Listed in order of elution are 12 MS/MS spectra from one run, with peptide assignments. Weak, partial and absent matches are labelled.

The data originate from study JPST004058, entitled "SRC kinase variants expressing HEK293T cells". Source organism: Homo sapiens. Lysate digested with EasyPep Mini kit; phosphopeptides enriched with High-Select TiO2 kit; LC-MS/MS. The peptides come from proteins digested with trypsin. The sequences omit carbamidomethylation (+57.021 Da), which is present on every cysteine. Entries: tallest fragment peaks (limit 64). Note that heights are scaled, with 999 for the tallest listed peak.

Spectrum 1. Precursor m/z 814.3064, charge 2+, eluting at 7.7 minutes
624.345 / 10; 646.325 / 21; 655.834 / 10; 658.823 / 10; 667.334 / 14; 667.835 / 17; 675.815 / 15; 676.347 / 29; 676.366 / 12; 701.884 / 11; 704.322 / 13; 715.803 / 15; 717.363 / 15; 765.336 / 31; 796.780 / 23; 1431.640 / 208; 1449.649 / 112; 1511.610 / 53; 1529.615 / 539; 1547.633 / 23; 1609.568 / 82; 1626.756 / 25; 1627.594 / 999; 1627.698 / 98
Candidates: not identified

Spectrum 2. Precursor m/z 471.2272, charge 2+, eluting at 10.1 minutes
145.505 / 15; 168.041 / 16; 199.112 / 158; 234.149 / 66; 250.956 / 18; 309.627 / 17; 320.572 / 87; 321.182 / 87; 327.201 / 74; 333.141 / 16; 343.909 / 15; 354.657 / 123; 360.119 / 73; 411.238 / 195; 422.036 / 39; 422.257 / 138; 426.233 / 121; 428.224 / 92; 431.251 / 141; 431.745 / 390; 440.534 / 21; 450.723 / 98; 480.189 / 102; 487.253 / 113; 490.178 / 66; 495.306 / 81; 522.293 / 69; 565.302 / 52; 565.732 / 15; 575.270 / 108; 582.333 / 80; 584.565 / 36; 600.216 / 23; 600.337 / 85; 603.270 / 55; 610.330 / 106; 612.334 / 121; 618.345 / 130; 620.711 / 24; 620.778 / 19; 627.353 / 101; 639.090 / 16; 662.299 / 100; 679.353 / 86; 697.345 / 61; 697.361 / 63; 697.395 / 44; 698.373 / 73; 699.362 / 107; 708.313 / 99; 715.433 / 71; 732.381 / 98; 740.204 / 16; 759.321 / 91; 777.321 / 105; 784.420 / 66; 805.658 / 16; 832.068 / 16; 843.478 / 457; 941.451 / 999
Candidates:
1. RS(ph)PSLSSK [65%]
Identified fragments:
234.149 y2+ +SK
321.182 y3+ +S
618.345 y6+ +PSL
708.313 b6+
354.657 b6++
600.337 y6-H2O+
490.178 b4-H2O+
603.270 b5-H2O+
610.330 b6-H3PO4+
697.361 b7-H3PO4+
777.321 b7-H2O+
941.451 precursor+

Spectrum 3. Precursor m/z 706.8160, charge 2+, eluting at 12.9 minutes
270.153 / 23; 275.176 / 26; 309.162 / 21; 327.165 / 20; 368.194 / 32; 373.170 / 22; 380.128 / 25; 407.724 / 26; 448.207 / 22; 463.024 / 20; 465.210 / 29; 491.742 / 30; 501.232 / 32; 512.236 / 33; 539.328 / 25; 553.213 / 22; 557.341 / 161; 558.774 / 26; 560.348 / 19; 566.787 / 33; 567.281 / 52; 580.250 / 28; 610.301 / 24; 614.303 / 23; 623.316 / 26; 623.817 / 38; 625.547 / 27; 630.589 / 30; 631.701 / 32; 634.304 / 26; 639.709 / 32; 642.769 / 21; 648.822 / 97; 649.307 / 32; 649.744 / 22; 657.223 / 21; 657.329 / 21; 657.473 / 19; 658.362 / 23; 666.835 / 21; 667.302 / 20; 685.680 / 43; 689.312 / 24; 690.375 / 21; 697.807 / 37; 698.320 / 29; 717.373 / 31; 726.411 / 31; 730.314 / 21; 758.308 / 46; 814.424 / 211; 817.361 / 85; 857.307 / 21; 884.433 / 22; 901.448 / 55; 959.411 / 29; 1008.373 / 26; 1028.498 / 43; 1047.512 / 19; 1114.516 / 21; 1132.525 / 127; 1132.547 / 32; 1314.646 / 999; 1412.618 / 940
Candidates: unassigned

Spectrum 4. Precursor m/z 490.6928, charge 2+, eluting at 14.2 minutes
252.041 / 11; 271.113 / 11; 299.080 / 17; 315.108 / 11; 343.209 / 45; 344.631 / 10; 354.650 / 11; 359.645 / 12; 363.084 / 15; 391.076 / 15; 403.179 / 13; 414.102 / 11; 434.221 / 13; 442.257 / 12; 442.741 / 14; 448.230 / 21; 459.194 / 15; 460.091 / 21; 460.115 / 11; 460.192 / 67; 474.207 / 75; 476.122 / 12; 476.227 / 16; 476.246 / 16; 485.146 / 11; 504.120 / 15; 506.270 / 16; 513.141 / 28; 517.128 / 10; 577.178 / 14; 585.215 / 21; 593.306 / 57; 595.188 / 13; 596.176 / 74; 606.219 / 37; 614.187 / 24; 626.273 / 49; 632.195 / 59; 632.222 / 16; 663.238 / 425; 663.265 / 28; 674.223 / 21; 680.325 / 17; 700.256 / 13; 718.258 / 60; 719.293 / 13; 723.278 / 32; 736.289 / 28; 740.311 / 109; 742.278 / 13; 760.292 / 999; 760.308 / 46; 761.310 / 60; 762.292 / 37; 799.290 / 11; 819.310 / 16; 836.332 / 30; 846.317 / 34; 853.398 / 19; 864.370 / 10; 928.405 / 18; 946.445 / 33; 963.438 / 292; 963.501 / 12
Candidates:
1. GYPGDY(ph)TK [40%]
Identified fragments:
606.219 y4+
663.238 y5+ +G
760.292 y6+ +P
742.278 y6-H2O+
460.115 int. DY(ph)T
513.141 int. PGDY(ph)
614.187 int. PGDY(ph)T

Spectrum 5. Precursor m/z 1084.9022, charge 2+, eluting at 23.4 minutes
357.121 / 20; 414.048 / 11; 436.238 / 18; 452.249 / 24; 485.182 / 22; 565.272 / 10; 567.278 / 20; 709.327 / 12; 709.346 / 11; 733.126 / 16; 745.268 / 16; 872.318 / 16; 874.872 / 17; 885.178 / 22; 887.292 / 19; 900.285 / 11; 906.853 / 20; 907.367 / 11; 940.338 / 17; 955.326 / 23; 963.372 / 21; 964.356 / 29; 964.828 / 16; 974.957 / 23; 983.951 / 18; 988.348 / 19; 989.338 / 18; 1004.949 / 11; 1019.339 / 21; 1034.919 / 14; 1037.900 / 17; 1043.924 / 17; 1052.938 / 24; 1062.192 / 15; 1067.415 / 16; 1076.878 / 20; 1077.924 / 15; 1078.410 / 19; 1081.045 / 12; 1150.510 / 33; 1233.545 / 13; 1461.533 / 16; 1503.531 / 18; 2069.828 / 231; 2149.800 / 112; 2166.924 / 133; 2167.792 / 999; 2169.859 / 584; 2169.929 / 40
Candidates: no reliable match

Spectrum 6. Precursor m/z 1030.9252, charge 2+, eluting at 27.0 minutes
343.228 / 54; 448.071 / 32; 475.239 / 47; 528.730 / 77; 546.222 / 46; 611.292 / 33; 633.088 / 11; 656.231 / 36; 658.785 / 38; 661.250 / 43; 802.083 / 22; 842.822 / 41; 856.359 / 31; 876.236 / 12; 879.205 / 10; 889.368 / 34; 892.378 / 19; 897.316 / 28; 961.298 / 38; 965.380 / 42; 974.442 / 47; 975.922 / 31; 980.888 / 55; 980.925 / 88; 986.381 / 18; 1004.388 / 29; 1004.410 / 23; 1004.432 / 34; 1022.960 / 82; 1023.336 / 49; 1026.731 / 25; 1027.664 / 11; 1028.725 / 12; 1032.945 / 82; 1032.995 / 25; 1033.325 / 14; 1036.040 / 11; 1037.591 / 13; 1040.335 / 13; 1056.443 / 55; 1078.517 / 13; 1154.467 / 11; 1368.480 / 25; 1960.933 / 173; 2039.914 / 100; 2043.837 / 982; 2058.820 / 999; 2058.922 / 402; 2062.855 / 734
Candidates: none found

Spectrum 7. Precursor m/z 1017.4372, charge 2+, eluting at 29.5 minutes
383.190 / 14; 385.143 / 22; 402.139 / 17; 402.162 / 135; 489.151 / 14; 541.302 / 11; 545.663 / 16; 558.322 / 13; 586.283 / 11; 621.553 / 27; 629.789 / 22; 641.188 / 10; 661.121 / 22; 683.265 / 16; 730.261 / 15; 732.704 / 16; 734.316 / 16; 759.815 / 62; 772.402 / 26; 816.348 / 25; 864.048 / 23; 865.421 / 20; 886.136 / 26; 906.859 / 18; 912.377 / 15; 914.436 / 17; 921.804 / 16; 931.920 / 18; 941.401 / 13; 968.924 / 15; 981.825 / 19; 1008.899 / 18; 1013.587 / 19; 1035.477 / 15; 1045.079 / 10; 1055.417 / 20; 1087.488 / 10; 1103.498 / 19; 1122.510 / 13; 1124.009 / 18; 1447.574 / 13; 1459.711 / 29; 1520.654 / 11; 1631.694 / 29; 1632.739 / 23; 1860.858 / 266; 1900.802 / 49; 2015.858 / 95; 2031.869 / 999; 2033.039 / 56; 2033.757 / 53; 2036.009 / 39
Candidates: unknown

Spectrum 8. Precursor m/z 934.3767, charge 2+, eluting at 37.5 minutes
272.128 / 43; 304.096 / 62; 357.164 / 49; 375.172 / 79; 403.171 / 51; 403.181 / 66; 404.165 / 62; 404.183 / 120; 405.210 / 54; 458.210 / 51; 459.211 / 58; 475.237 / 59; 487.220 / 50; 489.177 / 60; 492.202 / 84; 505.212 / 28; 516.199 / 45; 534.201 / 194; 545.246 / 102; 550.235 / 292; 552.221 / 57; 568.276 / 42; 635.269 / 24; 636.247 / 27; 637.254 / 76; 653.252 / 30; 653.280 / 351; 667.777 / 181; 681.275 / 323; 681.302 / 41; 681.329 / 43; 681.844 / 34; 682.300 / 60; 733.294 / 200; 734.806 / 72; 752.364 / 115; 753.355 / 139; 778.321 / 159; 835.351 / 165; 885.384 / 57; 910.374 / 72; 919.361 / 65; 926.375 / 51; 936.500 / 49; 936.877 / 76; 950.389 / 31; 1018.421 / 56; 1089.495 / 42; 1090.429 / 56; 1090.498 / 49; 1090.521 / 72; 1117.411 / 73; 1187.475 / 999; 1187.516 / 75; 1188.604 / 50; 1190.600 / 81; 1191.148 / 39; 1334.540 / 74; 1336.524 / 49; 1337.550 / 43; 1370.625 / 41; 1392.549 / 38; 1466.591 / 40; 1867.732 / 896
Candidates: none found

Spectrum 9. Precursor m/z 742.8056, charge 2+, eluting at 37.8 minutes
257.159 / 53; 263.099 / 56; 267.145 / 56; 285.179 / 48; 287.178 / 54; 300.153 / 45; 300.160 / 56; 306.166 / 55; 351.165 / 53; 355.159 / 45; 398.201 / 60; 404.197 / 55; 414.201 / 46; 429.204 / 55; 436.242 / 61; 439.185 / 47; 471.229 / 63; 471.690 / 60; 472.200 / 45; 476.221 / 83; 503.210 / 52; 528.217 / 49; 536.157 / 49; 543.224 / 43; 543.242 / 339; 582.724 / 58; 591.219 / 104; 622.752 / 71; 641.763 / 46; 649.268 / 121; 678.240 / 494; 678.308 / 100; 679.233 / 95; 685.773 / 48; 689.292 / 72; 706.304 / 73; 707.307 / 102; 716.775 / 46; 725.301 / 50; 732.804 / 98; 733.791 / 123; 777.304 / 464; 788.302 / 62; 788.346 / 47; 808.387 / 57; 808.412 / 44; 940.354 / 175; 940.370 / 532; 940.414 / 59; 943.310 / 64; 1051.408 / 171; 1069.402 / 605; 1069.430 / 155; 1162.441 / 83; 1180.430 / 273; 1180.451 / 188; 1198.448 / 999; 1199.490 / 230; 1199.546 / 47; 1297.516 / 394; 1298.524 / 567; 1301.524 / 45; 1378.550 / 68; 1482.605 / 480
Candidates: no reliable match

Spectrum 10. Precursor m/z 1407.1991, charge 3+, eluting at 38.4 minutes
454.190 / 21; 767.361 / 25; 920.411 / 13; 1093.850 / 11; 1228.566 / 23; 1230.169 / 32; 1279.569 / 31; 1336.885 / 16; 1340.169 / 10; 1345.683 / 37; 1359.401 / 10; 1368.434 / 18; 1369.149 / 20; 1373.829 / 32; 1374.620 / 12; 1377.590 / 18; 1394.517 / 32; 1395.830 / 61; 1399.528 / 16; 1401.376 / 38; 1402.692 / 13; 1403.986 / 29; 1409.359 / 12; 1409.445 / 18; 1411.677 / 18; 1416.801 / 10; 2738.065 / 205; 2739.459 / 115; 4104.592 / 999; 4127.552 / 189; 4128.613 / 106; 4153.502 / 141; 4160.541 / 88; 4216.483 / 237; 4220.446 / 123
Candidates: no confident match

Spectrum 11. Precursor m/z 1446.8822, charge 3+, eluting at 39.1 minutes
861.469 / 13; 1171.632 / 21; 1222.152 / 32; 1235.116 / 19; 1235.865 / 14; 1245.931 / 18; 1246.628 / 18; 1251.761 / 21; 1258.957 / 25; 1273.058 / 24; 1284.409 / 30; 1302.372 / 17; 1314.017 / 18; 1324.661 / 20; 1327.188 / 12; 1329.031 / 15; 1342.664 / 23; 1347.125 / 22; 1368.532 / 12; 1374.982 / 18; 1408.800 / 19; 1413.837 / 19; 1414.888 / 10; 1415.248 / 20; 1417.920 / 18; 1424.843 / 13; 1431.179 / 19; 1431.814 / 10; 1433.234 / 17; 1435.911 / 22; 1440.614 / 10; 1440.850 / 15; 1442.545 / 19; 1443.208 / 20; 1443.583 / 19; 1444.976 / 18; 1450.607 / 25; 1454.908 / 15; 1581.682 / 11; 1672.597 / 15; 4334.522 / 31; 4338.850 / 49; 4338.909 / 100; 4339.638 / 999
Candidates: no confident match

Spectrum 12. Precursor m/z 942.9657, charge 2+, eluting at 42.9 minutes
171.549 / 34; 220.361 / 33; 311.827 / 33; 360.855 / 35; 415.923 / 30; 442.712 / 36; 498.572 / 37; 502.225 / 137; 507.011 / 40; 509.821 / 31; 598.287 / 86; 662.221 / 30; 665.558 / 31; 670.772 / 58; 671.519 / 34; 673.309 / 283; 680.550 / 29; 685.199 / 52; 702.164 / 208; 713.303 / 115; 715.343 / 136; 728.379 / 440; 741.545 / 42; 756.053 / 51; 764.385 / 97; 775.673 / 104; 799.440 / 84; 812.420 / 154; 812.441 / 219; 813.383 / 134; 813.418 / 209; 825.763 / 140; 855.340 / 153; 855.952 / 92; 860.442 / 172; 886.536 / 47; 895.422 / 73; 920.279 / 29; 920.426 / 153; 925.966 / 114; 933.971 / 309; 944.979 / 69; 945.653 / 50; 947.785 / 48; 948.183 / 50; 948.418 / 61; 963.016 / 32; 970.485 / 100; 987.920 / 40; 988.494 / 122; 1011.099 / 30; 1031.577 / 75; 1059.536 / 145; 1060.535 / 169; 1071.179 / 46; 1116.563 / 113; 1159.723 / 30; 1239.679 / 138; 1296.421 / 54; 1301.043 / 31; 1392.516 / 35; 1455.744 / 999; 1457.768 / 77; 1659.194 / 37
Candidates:
1. SSSPAPADIAQTVQEDLR [90%]
Precursor error: -3.0 ppm
Protein: Ras GTPase-activating protein-binding protein 1 (G3BP1, Q13283)
Identified fragments:
860.442 y7+
988.494 y8+ +Q
1059.536 y9+ +A
1455.744 y13+
728.379 y13++
812.420 y15++ +PA
855.952 y16++ +S
598.287 b7+
713.303 b8+ +D
970.485 y8-H2O+
933.971 precursor-H2O++
1060.535 y9+ 13C